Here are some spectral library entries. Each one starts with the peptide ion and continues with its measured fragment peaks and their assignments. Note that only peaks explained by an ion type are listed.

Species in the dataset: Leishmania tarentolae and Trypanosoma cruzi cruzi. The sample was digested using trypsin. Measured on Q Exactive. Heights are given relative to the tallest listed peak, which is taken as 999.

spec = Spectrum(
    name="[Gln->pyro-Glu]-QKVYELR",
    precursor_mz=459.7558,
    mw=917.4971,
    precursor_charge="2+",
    peakList=[(72.08, 223, "imm V"), (84.08, 239, "imm K-NH3"), (136.08, 85, "imm Y"), (175.12, 253, "y(1)"), (222.12, 164, "b(2)-H2O"), (240.13, 999, "b(2)"), (271.17, 87, "y(2)-NH3"), (288.20, 703, "y(2)"), (311.21, 114, "a(3)"), (321.19, 304, "b(3)-H2O"), (339.20, 402, "b(3)"), (417.25, 384, "y(3)"), (580.31, 921, "y(4)"), (679.37, 702, "y(5)")]
)
Match confidence: firm

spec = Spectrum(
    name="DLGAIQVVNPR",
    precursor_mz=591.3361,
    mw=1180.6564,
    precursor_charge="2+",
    peakList=[(86.10, 544, "imm L/I"), (88.04, 47, "a(1)"), (101.07, 54, "imm Q"), (171.11, 28, "int. LG"), (175.12, 76, "y(1)"), (201.12, 952, "a(2)"), (228.13, 28, "int. QV"), (229.12, 481, "b(2)"), (242.15, 243, "int. IQ"), (255.15, 79, "y(2)-NH3"), (268.13, 32, "b(3)-H2O"), (272.17, 329, "y(2)"), (286.14, 995, "b(3)"), (313.19, 25, "int. AIQ"), (329.18, 97, "a(4)"), (339.17, 48, "b(4)-H2O"), (341.22, 30, "int. IQV"), (355.23, 26, "int. LGAI"), (357.18, 709, "b(4)"), (369.19, 59, "y(3)-NH3"), (370.21, 23, "int. GAIQ"), (386.21, 263, "y(3)"), (442.26, 53, "a(5)"), (470.26, 71, "b(5)"), (485.28, 404, "y(4)"), (584.35, 472, "y(5)"), (695.38, 106, "y(6)-NH3"), (712.41, 999, "y(6)"), (825.50, 541, "y(7)"), (896.53, 102, "y(8)"), (953.55, 400, "y(9)")]
)
Match confidence: firm

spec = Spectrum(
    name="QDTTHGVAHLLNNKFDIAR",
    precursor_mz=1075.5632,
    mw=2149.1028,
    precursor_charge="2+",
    peakList=[(175.12, 107, "y(1)"), (359.24, 195, "y(3)"), (722.32, 118, "b(7)-NH3"), (739.33, 87, "b(7)"), (852.97, 100, "y(15)++"), (954.01, 185, "y(17)++"), (977.52, 78, "y(8)"), (1066.56, 369, "p-H2O++"), (1067.05, 999, "p-NH3++"), (1090.59, 138, "y(9)"), (1203.68, 118, "y(10)"), (1340.74, 221, "y(11)"), (1411.77, 222, "y(12)"), (1567.86, 156, "y(14)"), (1568.87, 164, "y(14) M+1")]
)
Match confidence: firm

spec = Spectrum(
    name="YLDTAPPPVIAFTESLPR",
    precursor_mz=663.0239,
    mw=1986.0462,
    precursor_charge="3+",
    peakList=[(169.10, 137, "int. AP"), (175.12, 271, "y(1)"), (195.11, 211, "int. PP"), (249.16, 801, "a(2)"), (255.14, 342, "y(2)-NH3"), (272.17, 349, "y(2)"), (277.15, 310, "b(2)"), (391.23, 999, "int. PPPV"), (472.29, 541, "y(4)"), (504.32, 252, "int. PPPVI"), (564.27, 319, "b(5)"), (601.33, 386, "y(5)"), (661.32, 197, "b(6)"), (702.38, 711, "y(6)"), (849.45, 954, "y(7)"), (920.48, 614, "y(8)"), (954.49, 361, "b(9)"), (1033.56, 323, "y(9)"), (1229.68, 299, "y(11)")]
)
Match confidence: firm